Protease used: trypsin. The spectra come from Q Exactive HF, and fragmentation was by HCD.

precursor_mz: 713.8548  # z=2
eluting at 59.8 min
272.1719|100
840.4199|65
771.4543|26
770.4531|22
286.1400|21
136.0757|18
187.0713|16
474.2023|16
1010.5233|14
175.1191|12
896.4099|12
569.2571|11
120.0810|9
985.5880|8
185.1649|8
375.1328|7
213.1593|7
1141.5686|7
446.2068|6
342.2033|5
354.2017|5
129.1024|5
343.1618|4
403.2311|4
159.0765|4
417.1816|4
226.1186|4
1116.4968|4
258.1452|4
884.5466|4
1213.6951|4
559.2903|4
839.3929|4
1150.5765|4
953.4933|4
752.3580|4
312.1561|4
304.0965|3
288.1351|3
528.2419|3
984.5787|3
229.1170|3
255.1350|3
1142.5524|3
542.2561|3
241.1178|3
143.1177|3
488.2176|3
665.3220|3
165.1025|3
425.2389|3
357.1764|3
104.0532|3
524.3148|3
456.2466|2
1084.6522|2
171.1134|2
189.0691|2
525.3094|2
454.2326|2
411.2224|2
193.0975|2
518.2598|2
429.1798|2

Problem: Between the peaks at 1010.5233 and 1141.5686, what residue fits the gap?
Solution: For a gap of 131.0453, the match is methionine (M), with residue mass 131.0405.

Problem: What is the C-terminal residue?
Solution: Arginine, written R.

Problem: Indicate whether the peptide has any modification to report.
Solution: No, none.

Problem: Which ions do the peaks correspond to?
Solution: y1 175.1191 | y2 272.1719 | y7 840.4199 | y9 1010.5233 | y10 1141.5686 | b2 187.0713 | b3 286.1400 | b4 417.1816 | b5 474.2023 | a2 159.0765 | a3 258.1452 | a5 446.2068 | int. AV-CO 143.1177 | int. AV 171.1134 | int. MG 189.0691 | int. PQ 226.1186 | int. ID 229.1170 | int. QID 357.1764 | int. PQID 454.2326 | int. PQIDD 569.2571 | Imm-M 104.0532

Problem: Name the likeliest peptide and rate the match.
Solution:
1) DAVMGIPQIDDPR (confidence 0.99)